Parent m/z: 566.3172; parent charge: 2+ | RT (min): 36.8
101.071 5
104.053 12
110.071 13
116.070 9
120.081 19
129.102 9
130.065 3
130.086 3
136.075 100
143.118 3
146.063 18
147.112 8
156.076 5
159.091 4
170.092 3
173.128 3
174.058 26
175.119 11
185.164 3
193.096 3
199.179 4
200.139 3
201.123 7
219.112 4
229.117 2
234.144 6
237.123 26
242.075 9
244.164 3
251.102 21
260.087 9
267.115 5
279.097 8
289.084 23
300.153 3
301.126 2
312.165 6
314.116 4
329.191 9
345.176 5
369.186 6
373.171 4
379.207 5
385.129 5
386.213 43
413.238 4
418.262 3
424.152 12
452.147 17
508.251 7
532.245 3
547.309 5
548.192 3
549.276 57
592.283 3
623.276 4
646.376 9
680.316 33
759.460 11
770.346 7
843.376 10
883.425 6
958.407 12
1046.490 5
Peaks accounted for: 147.11 y1+, 234.14 y2+, 418.26 y4+, 547.31 y5+, 646.38 y6+, 759.46 y7+, 260.09 b3+, 373.17 b4+, 129.10 y1-H2O+, 130.09 y1-NH3+, 242.08 b3-H2O+, 345.18 a4+
Call: GSDILVEAISK
Match confidence: fairly high, 90%
Also possible: none
Mods: none; Formula: C49H86N12O18; Calculated mass: 1130.6183 Da; Mass error: +1.4 ppm; Measured neutral mass: 1130.620 Da; Stretches of unproven order: G1-D3, A8-I9

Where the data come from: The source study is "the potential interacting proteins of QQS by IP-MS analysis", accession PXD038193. Biological source: Arabidopsis thaliana. Recorded for this sample: material: anthers; time: flower stage 12-15; genotype: wild type; extract: anti-FLAG immunoprecipitation. The protease used was trypsin. The instrument was LTQ, and the fragmentation method was HCD.